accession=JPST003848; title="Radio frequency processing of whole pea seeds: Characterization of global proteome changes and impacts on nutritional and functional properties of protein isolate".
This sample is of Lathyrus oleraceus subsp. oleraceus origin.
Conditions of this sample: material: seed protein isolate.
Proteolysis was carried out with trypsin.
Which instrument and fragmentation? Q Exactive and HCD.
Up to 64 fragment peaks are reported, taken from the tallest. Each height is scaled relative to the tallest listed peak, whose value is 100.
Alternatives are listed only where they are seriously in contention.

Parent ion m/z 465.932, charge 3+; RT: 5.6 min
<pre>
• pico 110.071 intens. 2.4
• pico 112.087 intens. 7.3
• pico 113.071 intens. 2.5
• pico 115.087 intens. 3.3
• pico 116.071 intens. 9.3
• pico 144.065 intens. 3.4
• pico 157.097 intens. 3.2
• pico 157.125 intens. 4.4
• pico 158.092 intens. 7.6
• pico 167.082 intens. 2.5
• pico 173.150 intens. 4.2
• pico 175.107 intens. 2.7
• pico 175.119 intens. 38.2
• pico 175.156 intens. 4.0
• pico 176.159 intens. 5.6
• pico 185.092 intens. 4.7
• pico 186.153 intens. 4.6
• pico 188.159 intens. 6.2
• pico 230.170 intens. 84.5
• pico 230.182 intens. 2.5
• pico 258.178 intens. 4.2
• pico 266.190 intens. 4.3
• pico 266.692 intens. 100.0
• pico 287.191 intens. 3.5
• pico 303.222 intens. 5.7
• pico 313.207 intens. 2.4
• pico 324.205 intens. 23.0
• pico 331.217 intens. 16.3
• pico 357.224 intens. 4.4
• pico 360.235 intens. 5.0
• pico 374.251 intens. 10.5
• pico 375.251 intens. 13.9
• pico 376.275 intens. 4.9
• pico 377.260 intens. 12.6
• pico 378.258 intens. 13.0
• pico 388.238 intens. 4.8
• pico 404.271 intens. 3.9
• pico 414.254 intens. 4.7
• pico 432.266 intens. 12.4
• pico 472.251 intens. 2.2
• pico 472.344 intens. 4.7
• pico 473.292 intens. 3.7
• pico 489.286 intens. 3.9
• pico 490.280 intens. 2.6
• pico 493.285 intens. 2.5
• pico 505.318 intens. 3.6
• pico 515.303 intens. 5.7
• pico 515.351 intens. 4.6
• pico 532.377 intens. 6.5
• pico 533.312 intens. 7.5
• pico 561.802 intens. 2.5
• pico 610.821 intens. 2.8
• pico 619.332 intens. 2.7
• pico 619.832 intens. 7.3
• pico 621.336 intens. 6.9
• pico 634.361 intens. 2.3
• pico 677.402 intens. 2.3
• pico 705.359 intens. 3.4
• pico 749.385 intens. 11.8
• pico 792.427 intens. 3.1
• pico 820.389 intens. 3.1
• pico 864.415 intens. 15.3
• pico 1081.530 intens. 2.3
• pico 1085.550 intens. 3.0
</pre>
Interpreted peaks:
- 175.119: y1 +R
- 532.377: y2 +K[TMT6plex]
- 266.692: y2(2+)
- 324.205: y3(2+) +D
- 331.217: b1 +[TMT6plex]-T
- 432.266: b2 +T
- 533.312: b3 +T
- 634.361: b4 +T
- 749.385: b5 +D
- 864.415: b6 +D
- 158.092: y1-17
- 515.351: y2-17
- 258.178: y2-17(2+)
- 414.254: b2-18
- 515.303: b3-18
- 303.222: a1
- 404.271: a2
- 505.318: a3
- 473.292: int DK[TMT6plex]
- 112.087: R-17 immonium
- 230.170: intact tag
Candidate: [TMT6plex]-TTTTDDK[TMT6plex]R
Match confidence: near certain
Alternative assignments: none
Chemical formula: C52[13C]8H104N14[15N]2O21 | Intensity explained: 65% | Backbone bonds with an ion: 7 of 7 | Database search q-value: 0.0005 | Precursor neutral mass: 1394.774 Da